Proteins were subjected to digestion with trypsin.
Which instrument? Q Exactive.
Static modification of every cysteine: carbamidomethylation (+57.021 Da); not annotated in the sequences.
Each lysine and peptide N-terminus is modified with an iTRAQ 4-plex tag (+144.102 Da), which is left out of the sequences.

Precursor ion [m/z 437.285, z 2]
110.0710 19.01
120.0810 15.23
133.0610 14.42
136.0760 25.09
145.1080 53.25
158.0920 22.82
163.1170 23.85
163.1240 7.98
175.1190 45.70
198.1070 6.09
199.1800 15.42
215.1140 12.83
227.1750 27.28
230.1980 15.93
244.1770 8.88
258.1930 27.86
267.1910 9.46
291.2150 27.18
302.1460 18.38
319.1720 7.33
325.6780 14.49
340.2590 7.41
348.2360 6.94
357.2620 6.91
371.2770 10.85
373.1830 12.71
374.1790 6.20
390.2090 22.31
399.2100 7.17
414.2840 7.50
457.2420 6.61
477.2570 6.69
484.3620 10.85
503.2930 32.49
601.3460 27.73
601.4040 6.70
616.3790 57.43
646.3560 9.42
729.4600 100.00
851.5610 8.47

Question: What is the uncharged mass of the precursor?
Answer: By the relation M = (m/z − 1.00728) × 2, M is 872.555 Da.

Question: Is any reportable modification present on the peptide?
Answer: The answer is no.

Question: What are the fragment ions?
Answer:
145.1080,whole tag
158.0920,y1-NH3
175.1190,y1
215.1140,y2-NH3
230.1980,a1
258.1930,b1
302.1460,y3-NH3
319.1720,y3
371.2770,b2
373.1830,y4-NH3
390.2090,y4
484.3620,b3
503.2930,y5
616.3790,y6

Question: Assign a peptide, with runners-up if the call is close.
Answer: {"LLLASGR": "99%"}

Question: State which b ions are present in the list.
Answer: b1, b2 and b3.